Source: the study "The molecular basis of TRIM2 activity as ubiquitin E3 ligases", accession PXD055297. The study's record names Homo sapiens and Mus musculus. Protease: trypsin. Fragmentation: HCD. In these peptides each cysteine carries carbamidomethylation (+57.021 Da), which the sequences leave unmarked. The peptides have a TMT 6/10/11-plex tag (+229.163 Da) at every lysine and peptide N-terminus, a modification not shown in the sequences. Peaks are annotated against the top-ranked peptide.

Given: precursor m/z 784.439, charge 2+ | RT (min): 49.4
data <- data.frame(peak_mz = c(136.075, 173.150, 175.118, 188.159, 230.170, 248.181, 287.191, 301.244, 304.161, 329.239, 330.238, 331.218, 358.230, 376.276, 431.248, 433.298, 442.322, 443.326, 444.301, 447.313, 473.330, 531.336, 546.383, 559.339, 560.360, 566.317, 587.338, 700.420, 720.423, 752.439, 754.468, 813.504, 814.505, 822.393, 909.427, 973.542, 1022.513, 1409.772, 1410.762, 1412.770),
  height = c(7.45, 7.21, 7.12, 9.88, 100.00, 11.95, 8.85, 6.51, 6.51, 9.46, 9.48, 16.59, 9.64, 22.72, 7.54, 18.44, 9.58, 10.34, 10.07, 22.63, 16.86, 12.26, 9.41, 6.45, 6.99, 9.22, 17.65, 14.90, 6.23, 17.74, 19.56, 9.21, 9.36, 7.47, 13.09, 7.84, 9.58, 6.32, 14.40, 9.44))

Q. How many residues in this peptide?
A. 12 residues.

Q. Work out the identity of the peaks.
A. y1 +K = 376.276, y2 +G = 433.298, y3 +L = 546.383, b1 +G = 287.191, b3 +SG = 431.248, b7 = 822.393, b8 +S = 909.427, b9 +L = 1022.513, imm Y = 136.075, whole tag = 230.170

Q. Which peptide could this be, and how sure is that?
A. GSGYGGNSLLGK, probability 0.90

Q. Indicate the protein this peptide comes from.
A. Phosphoenolpyruvate carboxykinase, cytosolic [GTP] (PCK1, P35558, Homo sapiens), residues 232 to 243; it is shared, with other genes numbering 3.